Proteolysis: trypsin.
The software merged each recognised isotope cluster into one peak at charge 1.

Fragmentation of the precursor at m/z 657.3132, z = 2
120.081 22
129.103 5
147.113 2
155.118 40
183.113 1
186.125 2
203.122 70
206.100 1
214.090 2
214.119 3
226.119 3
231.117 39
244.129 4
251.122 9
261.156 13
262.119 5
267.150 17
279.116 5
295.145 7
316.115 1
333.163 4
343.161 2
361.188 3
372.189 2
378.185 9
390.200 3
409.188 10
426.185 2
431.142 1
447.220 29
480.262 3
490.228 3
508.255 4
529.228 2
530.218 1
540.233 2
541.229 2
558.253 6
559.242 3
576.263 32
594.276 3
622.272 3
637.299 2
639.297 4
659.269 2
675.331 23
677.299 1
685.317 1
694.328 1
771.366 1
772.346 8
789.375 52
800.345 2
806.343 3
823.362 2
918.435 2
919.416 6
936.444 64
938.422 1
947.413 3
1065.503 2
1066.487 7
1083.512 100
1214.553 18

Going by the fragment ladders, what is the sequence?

The precursor sits at m/z 657.3132 with charge 2+, so the neutral mass is 1312.612 Da.

y series, read from the C-terminus, beginning at water plus a proton (19.018):
y1 147.113: +128.095 = K
y2 261.156: +114.043 = N
y3 390.200: +129.044 = E
y4 447.220: +57.020 = G
y5 576.263: +129.043 = E
y6 675.331: +99.068 = V
y7 789.375: +114.044 = N
y8 936.444: +147.069 = F
y9 1083.512: +147.068 = F
y10 1214.553: +131.041 = M
What remains between the final y ion and the whole peptide (MH+)? 99.07 = V

From the N-terminus, the b series, with one proton (1.007) as its origin:
b2 231.117: +230.110 = perhaps E + T, or M + V (order unknown)
b3 378.185: +147.068 = F
b5 639.297: +261.112 = perhaps F + N (order unknown)

Record: peptide VMFFNVEGENK, matched; mass 1312.612 Da, calculated.

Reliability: 0.99
Peaks accounted for: immonium F = 120.081, y1-H2O = 129.103, y1 = 147.113, int(NV-CO) = 186.125, a2 = 203.122, int(NV) = 214.119, b2 = 231.117, y2-NH3 = 244.129, int(MF-CO) = 251.122, y2 = 261.156, int(FN) = 262.119, int(FF-CO) = 267.150, int(MF) = 279.116, int(FF) = 295.145, int(EGE) = 316.115, int(NVE) = 343.161, int(FNV) = 361.188, y3-H2O = 372.189, b3 = 378.185, y3 = 390.200, int(FFN) = 409.188, int(MFF) = 426.185, y4 = 447.220, int(FNVE) = 490.228, int(FFNV) = 508.255, int(MFFN) = 540.233, y5-H2O = 558.253, y5-NH3 = 559.242, y5 = 576.263, b5-NH3 = 622.272, b5 = 639.297, y6 = 675.331, y7-H2O = 771.366, y7-NH3 = 772.346, y7 = 789.375, y8-H2O = 918.435, y8-NH3 = 919.416, y8 = 936.444, y9-H2O = 1065.503, y9-NH3 = 1066.487, y9 = 1083.512, y10 = 1214.553